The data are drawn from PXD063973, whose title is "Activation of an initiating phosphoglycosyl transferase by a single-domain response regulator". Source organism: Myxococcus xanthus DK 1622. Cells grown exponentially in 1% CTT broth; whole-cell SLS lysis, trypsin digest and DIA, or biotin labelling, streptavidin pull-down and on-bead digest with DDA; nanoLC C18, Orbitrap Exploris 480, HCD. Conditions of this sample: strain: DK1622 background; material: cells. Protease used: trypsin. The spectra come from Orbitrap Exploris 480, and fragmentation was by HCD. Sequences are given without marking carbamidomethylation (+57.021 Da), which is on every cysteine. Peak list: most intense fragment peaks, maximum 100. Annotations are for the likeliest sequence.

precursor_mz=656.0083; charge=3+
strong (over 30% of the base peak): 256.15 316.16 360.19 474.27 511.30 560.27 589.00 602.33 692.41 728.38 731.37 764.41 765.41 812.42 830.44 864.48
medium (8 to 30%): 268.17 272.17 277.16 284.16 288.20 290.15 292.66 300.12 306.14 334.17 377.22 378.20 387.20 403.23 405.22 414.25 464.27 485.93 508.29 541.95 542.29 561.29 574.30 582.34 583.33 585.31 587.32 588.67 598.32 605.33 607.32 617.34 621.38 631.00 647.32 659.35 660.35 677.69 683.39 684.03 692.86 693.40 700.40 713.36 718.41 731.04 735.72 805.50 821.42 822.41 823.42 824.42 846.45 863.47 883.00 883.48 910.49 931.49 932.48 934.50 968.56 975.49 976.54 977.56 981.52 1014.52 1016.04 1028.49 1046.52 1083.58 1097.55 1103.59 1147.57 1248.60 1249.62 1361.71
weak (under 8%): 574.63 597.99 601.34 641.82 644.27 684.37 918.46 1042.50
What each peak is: y2 +DR 290.15; y3 +I 403.23; y4 +A 474.27; y5 +Q 602.33; y6 +E 731.37; y7 +V 830.44; y8 +T 931.49; y9 +D 1046.52; y10 +T 1147.57; y11 +T 1248.60; y12 +L 1361.71; b6 605.33; b7 +L 718.41; y5-NH3 585.31; y5-H2O(2+) 292.66; y6-H2O 713.36; y7-H2O 812.42; y9-H2O 1028.49; y15-NH3(2+) 824.42; b3-H2O 284.16; b6-H2O 587.32; b7-H2O 700.40; int. TFG 306.14; int. VTFG 405.22
Peptide: TVTFGVLTTDTVEQAIDR
Assignment confidence: 99%
Modifications: none
Error: -1.2 ppm
Explained intensity: 30%
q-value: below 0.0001
From protein: 6,7-dimethyl-8-ribityllumazine synthase (ribH, Q1D349)
Location: 116-133
Species: Myxococcus xanthus
Probably co-isolated: AGVDYIALSFVR/2 at m/z 655.86, with y4 508.29; y5 621.38; y6 692.41; y7 805.50; y8 968.56; y9 1083.58